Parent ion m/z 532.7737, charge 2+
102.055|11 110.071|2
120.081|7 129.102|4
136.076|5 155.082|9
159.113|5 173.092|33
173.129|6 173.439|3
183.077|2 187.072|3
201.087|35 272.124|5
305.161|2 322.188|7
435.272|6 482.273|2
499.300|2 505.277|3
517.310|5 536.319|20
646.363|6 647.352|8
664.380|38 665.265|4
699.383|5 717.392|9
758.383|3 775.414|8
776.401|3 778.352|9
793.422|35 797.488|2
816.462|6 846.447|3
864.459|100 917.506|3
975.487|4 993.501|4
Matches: {"AEAEQTLRF": 0.99}
Formula: C46H73N13O16; Error: +2.8 ppm; Explained intensity: 79%; Source protein: Dystonin (DST, Q03001); Residues: 6939-6947; Organism: Homo sapiens; Neutral mass: 1063.533 Da; Order not shown by the fragments: R8-F9
Annotation: y7+ 864.459; y5+ 664.380; y6+ 793.422; b2+ 201.087; a2+ 173.092; y4+ 536.319; imm E 102.055; y5-NH3+ 647.352; y6-H2O+ 775.414; imm F 120.081; y2+ 322.188; y5-H2O+ 646.363; y3+ 435.272; b3+ 272.124; y8-H2O+ 975.487; y8+ 993.501; y7-H2O+ 846.447; y6-NH3+ 776.401; b2-H2O+ 183.077; int QTLR 499.300; y2-NH3+ 305.161

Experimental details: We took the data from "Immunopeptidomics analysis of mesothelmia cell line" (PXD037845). Sample from Homo sapiens. Cryomilled cells lysed in IGEPAL buffer; HLA-I complexes captured with W6/32 antibody, eluted with 10% acetic acid, RP-HPLC fractionated into 48 fractions concatenated to 10; nanoLC C18 Orbitrap Fusion DDA, HCD, no enzyme. Data were acquired on peptides that had not been treated with a protease. MS instrument: Orbitrap Fusion.